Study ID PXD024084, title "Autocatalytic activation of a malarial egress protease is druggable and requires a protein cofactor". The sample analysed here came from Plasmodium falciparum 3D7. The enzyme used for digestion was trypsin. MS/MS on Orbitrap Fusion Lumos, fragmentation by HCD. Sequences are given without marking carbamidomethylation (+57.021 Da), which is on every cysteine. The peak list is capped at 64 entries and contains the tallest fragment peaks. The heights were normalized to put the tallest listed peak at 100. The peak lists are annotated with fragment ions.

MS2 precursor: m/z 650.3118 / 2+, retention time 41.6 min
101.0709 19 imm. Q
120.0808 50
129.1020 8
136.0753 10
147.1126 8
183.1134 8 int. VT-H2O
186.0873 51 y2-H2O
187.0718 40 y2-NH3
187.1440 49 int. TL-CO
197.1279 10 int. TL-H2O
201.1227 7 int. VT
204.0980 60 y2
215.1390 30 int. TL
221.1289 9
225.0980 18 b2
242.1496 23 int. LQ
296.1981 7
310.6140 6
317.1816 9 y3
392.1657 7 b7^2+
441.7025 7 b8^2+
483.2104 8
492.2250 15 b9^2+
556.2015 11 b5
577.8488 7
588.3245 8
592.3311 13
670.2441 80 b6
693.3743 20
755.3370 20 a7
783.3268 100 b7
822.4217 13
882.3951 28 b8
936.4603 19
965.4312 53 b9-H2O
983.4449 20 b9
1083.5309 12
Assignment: SHSDENIVTLQG, confident, 99%
Mods: none | Calculated mass: 1298.6103 Da | Organism: Plasmodium falciparum